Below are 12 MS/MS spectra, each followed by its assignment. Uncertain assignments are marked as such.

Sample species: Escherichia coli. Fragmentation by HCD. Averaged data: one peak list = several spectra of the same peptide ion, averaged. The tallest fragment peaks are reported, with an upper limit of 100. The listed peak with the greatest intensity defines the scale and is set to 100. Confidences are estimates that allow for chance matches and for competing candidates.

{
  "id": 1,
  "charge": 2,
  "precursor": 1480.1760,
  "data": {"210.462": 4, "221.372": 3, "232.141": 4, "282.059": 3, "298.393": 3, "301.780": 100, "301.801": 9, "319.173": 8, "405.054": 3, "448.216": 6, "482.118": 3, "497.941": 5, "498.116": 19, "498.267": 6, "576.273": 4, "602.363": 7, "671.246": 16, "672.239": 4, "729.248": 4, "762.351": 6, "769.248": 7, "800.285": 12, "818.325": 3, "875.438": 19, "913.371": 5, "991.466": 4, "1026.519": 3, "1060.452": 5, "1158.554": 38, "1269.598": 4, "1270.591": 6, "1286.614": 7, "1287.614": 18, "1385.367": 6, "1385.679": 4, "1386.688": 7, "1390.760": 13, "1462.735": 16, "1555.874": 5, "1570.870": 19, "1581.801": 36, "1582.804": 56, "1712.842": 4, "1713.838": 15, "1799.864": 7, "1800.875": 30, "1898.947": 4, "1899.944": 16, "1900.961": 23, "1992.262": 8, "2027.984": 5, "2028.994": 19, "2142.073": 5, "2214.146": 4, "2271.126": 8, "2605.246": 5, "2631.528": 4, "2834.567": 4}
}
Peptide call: EEMNN(deam)AGAIEVSMPVVQ(deam)PADLWQESGR
Assignment confidence: 55%
Lower-ranked matches: EEMN(deam)NAGAIEVSMPVVQ(deam)PADLWQESGR (prob. 40%)
Too few site-determining ions to place the modification firmly.
Identified fragments (first sequence): y(2)+ at 232.141, y(3)+ at 319.173, y(4)+ at 448.216, y(5)+ at 576.273, b(6)-H2O+ at 672.239, b(7)-H2O+ at 729.248, y(6)+ at 762.351, b(8)-H2O+ at 800.285, b(8)+ at 818.325, y(7)+ at 875.438, b(9)-H2O+ at 913.371, b(10)+ at 1060.452, y(10)+ at 1158.554, y(11)-H2O+ at 1269.598, y(11)-NH3+ at 1270.591, y(11)+ at 1287.614, y(12)+ at 1386.688, y(14)+ at 1582.804, y(15)+ at 1713.838, y(16)+ at 1800.875, y(17)+ at 1899.944, y(17)+ iso1 at 1900.961, y(18)+ at 2028.994, y(19)+ at 2142.073

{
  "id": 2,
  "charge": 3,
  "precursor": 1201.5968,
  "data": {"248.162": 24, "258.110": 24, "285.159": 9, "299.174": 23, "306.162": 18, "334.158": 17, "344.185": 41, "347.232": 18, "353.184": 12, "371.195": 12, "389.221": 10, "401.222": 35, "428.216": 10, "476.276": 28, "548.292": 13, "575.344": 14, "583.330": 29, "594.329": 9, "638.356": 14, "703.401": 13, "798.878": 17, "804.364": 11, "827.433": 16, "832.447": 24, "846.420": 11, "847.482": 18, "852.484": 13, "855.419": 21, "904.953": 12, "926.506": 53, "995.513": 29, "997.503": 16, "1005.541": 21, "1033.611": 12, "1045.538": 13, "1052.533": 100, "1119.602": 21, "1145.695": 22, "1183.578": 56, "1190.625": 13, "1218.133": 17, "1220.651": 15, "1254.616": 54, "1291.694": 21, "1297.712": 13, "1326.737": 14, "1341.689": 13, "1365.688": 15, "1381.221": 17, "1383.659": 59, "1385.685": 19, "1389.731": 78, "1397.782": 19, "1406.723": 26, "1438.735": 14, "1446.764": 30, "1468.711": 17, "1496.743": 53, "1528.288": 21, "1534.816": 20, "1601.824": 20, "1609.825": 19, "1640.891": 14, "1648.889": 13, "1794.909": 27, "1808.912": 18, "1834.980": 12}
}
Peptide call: EQISTMNPYKFEQLVGQLLEAMGYEQVEVTK
Assignment confidence: 99%
Identified fragments: y(2)+ at 248.162, b(2)+ at 258.110, internal VGQ at 285.159, internal GQL at 299.174, y(3)+ at 347.232, b(3)-H2O+ at 353.184, b(3)+ at 371.195, internal PYK at 389.221, y(4)+ at 476.276, y(5)+ at 575.344, y(6)+ at 703.401, b(13)++ at 798.878, b(7)+ at 804.364, y(7)+ at 832.447, b(14)-H2O++ at 846.420, b(14)++ at 855.419, b(15)++ at 904.953, y(8)+ at 995.513, b(17)++ at 997.503, y(9)+ at 1052.533, y(10)+ at 1183.578, y(11)+ at 1254.616, y(12)+ at 1383.659, y(13)+ at 1496.743, y(14)+ at 1609.825, y(16)+ at 1794.909, b(15)+ at 1808.912

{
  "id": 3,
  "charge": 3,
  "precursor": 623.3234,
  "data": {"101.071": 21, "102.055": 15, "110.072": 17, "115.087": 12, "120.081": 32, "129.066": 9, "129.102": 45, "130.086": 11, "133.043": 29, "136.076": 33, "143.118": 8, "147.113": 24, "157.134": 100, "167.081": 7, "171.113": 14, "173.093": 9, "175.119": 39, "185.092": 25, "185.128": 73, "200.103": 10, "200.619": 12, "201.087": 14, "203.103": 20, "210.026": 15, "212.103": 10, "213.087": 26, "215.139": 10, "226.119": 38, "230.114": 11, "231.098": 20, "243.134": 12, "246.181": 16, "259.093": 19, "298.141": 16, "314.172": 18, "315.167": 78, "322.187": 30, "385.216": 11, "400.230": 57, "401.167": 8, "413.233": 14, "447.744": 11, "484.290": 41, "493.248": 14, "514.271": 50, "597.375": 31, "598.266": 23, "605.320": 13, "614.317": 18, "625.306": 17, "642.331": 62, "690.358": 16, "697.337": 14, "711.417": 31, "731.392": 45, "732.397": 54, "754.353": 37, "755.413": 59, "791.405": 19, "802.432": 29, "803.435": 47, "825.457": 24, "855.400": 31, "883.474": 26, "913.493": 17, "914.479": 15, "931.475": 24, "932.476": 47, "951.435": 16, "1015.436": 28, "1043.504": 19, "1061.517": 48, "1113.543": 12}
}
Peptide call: DRIVLNNC(cam)QLQNPQR
Assignment confidence: 99%
Identified fragments: imm. Q at 101.071, imm. C(cam) at 133.043, y(1)+ at 175.119, y(3)++ at 200.619, b(3)+ at 385.216, y(3)+ at 400.230, b(7)++ at 413.233, b(4)+ at 484.290, b(8)++ at 493.248, y(4)+ at 514.271, b(5)+ at 597.375, y(5)-NH3+ at 625.306, y(5)+ at 642.331, b(6)+ at 711.417, y(6)+ at 755.413, b(7)+ at 825.457, y(7)+ at 883.474, y(8)+ at 1043.504, b(9)+ at 1113.543

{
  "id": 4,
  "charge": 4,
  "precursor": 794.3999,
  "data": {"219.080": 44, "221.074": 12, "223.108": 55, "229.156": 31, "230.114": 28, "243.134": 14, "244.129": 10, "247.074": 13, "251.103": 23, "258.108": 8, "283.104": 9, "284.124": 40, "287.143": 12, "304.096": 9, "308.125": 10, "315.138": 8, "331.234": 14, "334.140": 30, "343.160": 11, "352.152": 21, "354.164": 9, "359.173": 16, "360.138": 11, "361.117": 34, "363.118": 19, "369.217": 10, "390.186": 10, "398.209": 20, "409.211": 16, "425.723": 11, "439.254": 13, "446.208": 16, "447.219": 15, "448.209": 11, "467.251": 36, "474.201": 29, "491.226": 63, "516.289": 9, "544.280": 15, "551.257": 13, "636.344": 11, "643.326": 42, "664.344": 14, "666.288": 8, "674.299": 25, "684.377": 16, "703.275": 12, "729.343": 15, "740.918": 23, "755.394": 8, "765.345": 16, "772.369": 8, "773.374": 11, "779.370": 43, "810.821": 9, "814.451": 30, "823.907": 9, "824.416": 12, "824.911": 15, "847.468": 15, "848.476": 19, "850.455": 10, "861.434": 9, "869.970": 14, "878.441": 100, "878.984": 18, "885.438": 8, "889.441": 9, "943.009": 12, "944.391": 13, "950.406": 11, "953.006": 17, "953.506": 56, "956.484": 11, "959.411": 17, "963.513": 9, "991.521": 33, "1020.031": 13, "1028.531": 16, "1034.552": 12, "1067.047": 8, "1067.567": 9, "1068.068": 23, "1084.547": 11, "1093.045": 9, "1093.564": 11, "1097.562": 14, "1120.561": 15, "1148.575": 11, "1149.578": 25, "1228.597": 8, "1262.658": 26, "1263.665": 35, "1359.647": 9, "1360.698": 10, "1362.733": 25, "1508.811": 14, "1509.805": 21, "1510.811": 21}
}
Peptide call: E(pyro)N(deam)SLGGIKDM(ox)GGLPDALFVIDADHEHIAIK
Assignment confidence: 60%
Identified fragments: y(3)+ at 331.234, b(11)++ at 551.257, y(7)+ at 847.468, y(19)-H2O++ at 1028.531, y(10)+ at 1148.575, y(12)+ at 1360.698

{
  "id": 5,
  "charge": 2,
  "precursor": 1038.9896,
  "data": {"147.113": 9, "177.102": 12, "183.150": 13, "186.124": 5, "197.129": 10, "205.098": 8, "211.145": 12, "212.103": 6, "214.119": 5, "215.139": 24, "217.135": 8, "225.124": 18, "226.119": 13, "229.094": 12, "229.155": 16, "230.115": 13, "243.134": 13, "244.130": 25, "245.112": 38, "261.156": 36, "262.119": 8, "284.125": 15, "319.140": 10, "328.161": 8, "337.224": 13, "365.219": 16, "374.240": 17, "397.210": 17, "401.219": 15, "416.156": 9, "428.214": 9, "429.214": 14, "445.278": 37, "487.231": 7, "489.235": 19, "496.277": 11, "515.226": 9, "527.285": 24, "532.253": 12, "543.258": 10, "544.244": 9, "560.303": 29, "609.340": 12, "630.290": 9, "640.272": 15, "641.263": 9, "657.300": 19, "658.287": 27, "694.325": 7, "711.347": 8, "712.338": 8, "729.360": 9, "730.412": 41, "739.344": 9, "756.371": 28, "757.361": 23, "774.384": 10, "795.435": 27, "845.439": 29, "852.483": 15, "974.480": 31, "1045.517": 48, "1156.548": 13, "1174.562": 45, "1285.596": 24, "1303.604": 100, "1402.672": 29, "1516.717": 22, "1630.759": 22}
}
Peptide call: ELGFNNVEEAEDGLDALNK
Assignment confidence: 99%
Identified fragments: y(1)+ at 147.113, internal GF-CO at 177.102, internal NV-CO at 186.124, internal GF at 205.098, internal NV at 214.119, a(2)+ at 215.139, b(2)-H2O+ at 225.124, internal NN at 229.094, b(2)+ at 243.134, y(2)-NH3+ at 244.130, y(2)+ at 261.156, internal FN at 262.119, internal GFN at 319.140, internal NNV at 328.161, y(3)+ at 374.240, b(4)-H2O+ at 429.214, y(4)+ at 445.278, b(5)-H2O+ at 543.258, b(5)-NH3+ at 544.244, y(5)+ at 560.303, b(6)-H2O+ at 657.300, b(6)-NH3+ at 658.287, y(7)+ at 730.412, b(7)-H2O+ at 756.371, b(7)+ at 774.384, y(8)+ at 845.439, y(9)+ at 974.480, y(10)+ at 1045.517, y(11)-H2O+ at 1156.548, y(11)+ at 1174.562, y(12)-H2O+ at 1285.596, y(12)+ at 1303.604, y(13)+ at 1402.672, y(14)+ at 1516.717, y(15)+ at 1630.759

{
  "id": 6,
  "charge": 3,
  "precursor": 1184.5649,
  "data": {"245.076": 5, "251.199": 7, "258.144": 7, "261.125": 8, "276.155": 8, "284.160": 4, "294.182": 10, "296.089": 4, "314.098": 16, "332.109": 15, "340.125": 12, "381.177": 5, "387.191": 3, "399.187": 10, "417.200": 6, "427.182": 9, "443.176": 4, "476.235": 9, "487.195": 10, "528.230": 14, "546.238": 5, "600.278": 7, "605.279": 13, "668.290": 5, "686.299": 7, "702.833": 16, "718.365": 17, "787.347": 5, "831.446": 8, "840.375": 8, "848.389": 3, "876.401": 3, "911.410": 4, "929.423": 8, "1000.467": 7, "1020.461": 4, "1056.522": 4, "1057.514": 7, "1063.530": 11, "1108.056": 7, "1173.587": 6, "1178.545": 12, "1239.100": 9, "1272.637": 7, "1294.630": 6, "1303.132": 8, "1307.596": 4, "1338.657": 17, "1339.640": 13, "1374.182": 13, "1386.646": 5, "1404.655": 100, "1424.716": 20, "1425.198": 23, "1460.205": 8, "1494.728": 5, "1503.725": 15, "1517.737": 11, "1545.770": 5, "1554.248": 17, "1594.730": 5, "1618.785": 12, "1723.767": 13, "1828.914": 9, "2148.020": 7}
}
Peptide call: EDSLTSATAAQMMTREPLTLPEDTMIIEAEEK
Assignment confidence: 99%
Identified fragments: b(2)+ at 245.076, y(2)-H2O+ at 258.144, y(2)+ at 276.155, b(3)-H2O+ at 314.098, b(3)+ at 332.109, y(3)-H2O+ at 387.191, internal DSLT at 417.200, b(4)-H2O+ at 427.182, internal PEDT at 443.176, y(4)+ at 476.235, b(5)-H2O+ at 528.230, b(5)+ at 546.238, y(5)+ at 605.279, b(7)-H2O+ at 686.299, y(12)++ at 702.833, y(6)+ at 718.365, b(8)-H2O+ at 787.347, y(7)+ at 831.446, a(9)+ at 848.389, b(9)+ at 876.401, b(10)-H2O+ at 929.423, y(18)++ at 1057.514, y(9)+ at 1063.530, y(19)++ at 1108.056, y(20)++ at 1173.587, y(10)+ at 1178.545, y(21)++ at 1239.100, y(22)-NH3++ at 1294.630, y(22)++ at 1303.132, y(11)+ at 1307.596, y(23)++ at 1338.657, y(24)++ at 1374.182, y(12)-H2O+ at 1386.646, y(12)+ at 1404.655, y(25)++ at 1424.716, y(25)++ iso1 at 1425.198, y(26)++ at 1460.205, y(27)-H2O++ at 1494.728, y(27)++ at 1503.725, y(13)+ at 1517.737, y(28)-NH3++ at 1545.770, y(28)++ at 1554.248, b(15)+ at 1594.730, y(14)+ at 1618.785, b(16)+ at 1723.767, y(16)+ at 1828.914, b(20)+ at 2148.020

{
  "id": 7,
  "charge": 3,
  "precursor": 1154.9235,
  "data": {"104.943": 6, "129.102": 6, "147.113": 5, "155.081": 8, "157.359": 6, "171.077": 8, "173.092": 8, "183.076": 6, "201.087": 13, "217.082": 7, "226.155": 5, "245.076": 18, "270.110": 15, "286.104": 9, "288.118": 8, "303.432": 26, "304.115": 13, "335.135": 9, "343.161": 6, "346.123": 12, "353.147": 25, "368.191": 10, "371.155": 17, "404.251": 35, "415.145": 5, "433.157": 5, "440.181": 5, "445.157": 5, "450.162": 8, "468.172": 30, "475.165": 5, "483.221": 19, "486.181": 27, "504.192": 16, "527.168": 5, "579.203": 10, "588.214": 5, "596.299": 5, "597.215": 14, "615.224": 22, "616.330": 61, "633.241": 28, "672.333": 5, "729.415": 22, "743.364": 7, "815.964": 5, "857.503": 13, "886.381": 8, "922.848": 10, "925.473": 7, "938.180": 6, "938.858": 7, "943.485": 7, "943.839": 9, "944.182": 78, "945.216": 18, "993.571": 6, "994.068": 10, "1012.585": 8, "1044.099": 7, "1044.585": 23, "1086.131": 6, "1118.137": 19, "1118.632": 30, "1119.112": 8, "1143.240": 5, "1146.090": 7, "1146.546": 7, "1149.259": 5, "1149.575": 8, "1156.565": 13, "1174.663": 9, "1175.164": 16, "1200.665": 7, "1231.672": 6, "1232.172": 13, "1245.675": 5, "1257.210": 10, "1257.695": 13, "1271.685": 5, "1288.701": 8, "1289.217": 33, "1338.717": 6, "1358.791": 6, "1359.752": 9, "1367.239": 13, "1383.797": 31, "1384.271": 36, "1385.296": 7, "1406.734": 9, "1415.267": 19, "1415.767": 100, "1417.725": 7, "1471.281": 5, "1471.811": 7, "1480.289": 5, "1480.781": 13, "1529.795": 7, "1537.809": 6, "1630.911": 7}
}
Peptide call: EASTDEPGVN(deam)DLFTVGTVASILQM(ox)LKLPDGTVK
Assignment confidence: 65%
Lower-ranked matches: EASTDEPGVNDLFTVGTVASILQ(deam)M(ox)LKLPDGTVK (prob. 35%)
Too few site-determining ions to place the modification firmly.
Identified fragments (first sequence): y(1)-H2O+ at 129.102, y(1)+ at 147.113, internal PG at 155.081, a(2)+ at 173.092, b(2)-H2O+ at 183.076, b(2)+ at 201.087, internal TD at 217.082, internal DE at 245.076, b(3)-H2O+ at 270.110, internal STD-H2O at 286.104, b(3)+ at 288.118, internal STD at 304.115, internal TDE at 346.123, b(4)-H2O+ at 371.155, y(4)+ at 404.251, internal STDE at 433.157, b(5)-H2O+ at 486.181, b(5)+ at 504.192, b(6)-H2O+ at 615.224, y(6)+ at 616.330, b(6)+ at 633.241, y(7)+ at 729.415, y(8)+ at 857.503, b(9)+ at 886.381, y(19)++ at 993.571, y(19)++ iso1 at 994.068, y(20)++ at 1044.099, parent-NH3+++ at 1149.259, parent-NH3+++ iso1 at 1149.575, y(23)++ at 1231.672, y(23)++ iso1 at 1232.172, y(11)+ at 1245.675, y(24)-CH4SO++ at 1257.210, y(24)-CH4SO++ iso1 at 1257.695, y(24)++ at 1289.217, y(25)++ at 1338.717, y(12)+ at 1358.791, y(26)++ at 1367.239, y(27)++ at 1415.767, y(28)-H2O++ at 1471.281, y(28)++ at 1480.289, y(28)++ iso1 at 1480.781, y(29)++ at 1537.809

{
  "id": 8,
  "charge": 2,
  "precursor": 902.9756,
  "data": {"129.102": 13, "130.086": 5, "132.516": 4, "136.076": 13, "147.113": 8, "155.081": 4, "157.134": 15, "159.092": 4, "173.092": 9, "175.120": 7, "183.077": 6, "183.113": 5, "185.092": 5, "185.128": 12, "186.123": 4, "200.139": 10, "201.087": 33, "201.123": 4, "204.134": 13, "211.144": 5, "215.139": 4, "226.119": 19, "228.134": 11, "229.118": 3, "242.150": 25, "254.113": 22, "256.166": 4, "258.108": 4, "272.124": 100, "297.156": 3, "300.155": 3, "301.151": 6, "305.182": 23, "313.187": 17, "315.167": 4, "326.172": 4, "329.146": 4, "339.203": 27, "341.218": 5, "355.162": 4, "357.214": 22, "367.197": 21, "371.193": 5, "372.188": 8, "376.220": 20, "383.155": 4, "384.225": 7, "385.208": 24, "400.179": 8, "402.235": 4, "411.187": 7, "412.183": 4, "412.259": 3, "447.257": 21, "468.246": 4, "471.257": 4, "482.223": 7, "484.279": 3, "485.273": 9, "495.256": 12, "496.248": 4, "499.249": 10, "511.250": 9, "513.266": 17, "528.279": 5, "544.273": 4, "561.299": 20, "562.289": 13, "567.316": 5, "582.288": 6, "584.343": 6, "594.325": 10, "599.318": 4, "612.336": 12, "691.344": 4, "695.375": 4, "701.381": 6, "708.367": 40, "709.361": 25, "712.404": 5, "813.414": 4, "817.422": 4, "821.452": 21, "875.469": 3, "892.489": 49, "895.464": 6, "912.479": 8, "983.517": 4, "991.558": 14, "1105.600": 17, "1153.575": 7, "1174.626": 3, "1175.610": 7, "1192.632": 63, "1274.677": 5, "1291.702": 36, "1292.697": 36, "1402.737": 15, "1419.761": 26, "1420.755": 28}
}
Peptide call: EAAIQVSN(deam)VAIFNAATGK
Assignment confidence: 98%
Identified fragments: y(1)-H2O+ at 129.102, y(1)-NH3+ at 130.086, y(1)+ at 147.113, internal AI-CO at 157.134, a(2)+ at 173.092, b(2)-H2O+ at 183.077, internal AI at 185.128, y(2)-H2O+ at 186.123, internal QV-CO at 200.139, b(2)+ at 201.087, y(2)+ at 204.134, internal QV at 228.134, internal IQ at 242.150, b(3)-H2O+ at 254.113, internal AAI at 256.166, b(3)+ at 272.124, internal QVS-H2O at 297.156, internal AATG at 301.151, y(3)+ at 305.182, internal AIQ at 313.187, internal QVS at 315.167, internal IQV at 341.218, a(4)+ at 357.214, b(4)-H2O+ at 367.197, y(4)+ at 376.220, internal AAIQ at 384.225, b(4)+ at 385.208, internal AIQV at 412.259, y(5)+ at 447.257, a(5)+ at 485.273, b(5)-H2O+ at 495.256, b(5)+ at 513.266, y(6)-NH3+ at 544.273, y(6)+ at 561.299, a(6)+ at 584.343, b(6)-H2O+ at 594.325, b(6)+ at 612.336, y(7)-NH3+ at 691.344, y(7)+ at 708.367, y(7)+ iso1 at 709.361, y(8)+ at 821.452, y(9)-NH3+ at 875.469, y(9)+ at 892.489, y(10)+ at 991.558, y(12)-H2O+ at 1175.610, y(13)-H2O+ at 1274.677, y(14)-H2O+ at 1402.737, y(14)+ at 1420.755

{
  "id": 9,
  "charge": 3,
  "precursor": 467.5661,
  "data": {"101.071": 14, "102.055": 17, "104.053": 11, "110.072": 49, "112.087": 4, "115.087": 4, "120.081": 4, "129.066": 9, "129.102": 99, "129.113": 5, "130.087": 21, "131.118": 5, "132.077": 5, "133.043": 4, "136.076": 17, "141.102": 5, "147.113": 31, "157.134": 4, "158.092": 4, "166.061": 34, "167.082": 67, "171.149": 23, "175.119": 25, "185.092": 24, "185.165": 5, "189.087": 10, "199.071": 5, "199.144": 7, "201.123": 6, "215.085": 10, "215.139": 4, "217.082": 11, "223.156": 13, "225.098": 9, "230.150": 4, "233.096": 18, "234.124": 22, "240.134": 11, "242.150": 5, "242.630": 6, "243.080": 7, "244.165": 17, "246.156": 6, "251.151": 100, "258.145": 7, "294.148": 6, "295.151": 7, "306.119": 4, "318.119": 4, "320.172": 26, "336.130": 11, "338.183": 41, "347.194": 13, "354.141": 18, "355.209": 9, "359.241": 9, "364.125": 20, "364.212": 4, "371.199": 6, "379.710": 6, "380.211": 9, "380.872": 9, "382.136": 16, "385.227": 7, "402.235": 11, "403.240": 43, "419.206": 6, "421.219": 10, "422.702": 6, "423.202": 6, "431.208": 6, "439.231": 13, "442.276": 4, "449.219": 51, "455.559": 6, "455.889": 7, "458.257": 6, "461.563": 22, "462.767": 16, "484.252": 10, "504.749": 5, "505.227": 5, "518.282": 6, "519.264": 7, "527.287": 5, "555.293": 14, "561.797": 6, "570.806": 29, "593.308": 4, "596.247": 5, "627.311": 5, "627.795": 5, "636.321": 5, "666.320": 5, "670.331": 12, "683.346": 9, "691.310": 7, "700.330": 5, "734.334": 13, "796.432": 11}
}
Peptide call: EMSEKLQAHAEK
Assignment confidence: 99%
Identified fragments: imm. Q at 101.071, a(1)+ at 102.055, imm. M at 104.053, imm. H at 110.072, y(1)-H2O+ at 129.102, y(1)-NH3+ at 130.087, y(1)+ at 147.113, a(2)+ at 233.096, y(4)++ at 242.630, b(2)-H2O+ at 243.080, y(2)-H2O+ at 258.145, y(3)+ at 347.194, y(10)+++ at 380.872, internal SEKL at 458.257, parent-H2O+++ at 461.563, y(8)++ at 462.767, y(4)+ at 484.252, y(9)-H2O++ at 518.282, y(9)++ at 527.287, y(5)+ at 555.293, y(10)-H2O++ at 561.797, y(10)++ at 570.806, y(11)-H2O++ at 627.311, b(11)++ at 627.795, y(11)++ at 636.321, y(6)-NH3+ at 666.320, y(6)+ at 683.346, b(6)-H2O+ at 700.330, y(7)+ at 796.432

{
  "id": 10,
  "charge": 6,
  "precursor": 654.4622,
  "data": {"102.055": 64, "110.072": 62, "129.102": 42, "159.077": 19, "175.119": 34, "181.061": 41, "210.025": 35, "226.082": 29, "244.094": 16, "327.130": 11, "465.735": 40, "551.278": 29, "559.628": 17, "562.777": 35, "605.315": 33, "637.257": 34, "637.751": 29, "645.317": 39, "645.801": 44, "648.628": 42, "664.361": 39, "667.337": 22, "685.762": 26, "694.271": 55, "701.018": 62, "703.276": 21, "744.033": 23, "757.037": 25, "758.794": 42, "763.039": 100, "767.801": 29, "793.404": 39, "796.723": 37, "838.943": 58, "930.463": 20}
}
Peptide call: ENTGGNQHHNSDNETGETADHPIKVN(deam)GHHEITSTSR
Assignment confidence: 90%
Identified fragments: a(1)+ at 102.055, imm. H at 110.072, internal TG at 159.077, y(1)+ at 175.119, b(2)-H2O+ at 226.082, b(2)+ at 244.094, b(3)-H2O+ at 327.130, y(8)++ at 465.735, y(5)+ at 551.278, y(15)+++ at 559.628, y(10)++ at 562.777, y(16)+++ at 605.315, y(6)+ at 664.361, y(18)+++ at 667.337, b(13)-H2O++ at 694.271, y(19)+++ at 701.018, b(13)++ at 703.276, y(20)+++ at 744.033, b(14)-H2O++ at 758.794, y(21)+++ at 763.039, b(14)++ at 767.801, y(7)+ at 793.404, y(22)+++ at 796.723, y(15)++ at 838.943, y(8)+ at 930.463

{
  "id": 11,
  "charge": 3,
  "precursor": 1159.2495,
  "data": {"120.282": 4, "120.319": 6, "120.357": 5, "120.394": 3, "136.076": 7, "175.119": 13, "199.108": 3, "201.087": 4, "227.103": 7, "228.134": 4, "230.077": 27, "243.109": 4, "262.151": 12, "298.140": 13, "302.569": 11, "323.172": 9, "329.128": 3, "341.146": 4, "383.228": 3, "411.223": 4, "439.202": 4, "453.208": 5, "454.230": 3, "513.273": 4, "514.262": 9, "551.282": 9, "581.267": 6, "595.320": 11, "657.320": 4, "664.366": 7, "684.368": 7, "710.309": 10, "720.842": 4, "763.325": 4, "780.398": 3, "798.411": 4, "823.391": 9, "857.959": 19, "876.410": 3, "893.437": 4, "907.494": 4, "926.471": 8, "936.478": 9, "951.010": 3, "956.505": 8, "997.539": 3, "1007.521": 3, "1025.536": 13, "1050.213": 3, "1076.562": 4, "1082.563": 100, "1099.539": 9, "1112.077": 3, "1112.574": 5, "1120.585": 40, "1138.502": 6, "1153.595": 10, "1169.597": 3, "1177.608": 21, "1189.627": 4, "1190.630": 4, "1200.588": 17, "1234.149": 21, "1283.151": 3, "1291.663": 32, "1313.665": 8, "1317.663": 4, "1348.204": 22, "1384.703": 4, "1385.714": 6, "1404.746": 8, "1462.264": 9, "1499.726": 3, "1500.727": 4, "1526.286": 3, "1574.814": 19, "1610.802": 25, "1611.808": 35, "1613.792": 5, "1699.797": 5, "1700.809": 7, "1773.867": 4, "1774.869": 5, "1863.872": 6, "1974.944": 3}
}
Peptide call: DN(deam)PPQDLIDLNPNQSVPTLVDRELTLWESR
Assignment confidence: 99%
Identified fragments: y(1)+ at 175.119, y(2)+ at 262.151, internal PPQ at 323.172, internal PQD at 341.146, internal PQDL at 454.230, internal DREL at 514.262, internal PPQDL at 551.282, y(9)++ at 595.320, internal PPQDLI at 664.366, b(7)-H2O+ at 763.325, y(14)++ at 857.959, b(8)-H2O+ at 876.410, y(15)++ at 907.494, y(16)++ at 951.010, y(27)+++ at 1050.213, y(28)+++ at 1082.563, y(19)-NH3++ at 1112.077, y(19)-NH3++ iso1 at 1112.574, y(19)++ at 1120.585, y(20)++ at 1177.608, y(9)+ at 1189.627, y(9)+ iso1 at 1190.630, y(21)++ at 1234.149, y(22)-NH3++ at 1283.151, y(22)++ at 1291.663, y(23)++ at 1348.204, y(11)-H2O+ at 1385.714, y(24)++ at 1404.746, y(25)++ at 1462.264, y(26)++ at 1526.286, y(27)++ at 1574.814

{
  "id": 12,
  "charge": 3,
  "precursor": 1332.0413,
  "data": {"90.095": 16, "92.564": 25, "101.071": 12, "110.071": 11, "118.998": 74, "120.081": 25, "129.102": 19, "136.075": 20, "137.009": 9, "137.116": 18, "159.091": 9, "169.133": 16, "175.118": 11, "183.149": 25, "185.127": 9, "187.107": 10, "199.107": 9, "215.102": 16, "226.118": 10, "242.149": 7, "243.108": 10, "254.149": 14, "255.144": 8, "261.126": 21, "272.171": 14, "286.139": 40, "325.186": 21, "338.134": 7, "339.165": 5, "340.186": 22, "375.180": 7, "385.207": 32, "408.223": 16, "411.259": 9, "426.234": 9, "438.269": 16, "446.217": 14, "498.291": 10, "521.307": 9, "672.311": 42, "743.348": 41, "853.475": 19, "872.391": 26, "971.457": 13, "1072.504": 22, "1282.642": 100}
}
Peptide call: DVAVLNQLPLVEPEIVPVGATIDDTLPITVEAPEACPR
Assignment confidence: 90%
Identified fragments: imm. Q at 101.071, y(1)+ at 175.118, a(2)+ at 187.107, b(2)+ at 215.102, internal QL at 242.149, internal NQ at 243.108, internal PVG at 254.149, y(2)-NH3+ at 255.144, y(2)+ at 272.171, b(3)+ at 286.139, internal PVGA at 325.186, internal PEI at 340.186, y(3)+ at 375.180, b(4)+ at 385.207, internal PITV at 411.259, internal PVGAT at 426.234, y(4)+ at 446.217, b(5)+ at 498.291, y(6)+ at 672.311, y(7)+ at 743.348, b(8)+ at 853.475, y(8)+ at 872.391, y(9)+ at 971.457, y(10)+ at 1072.504, y(12)+ at 1282.642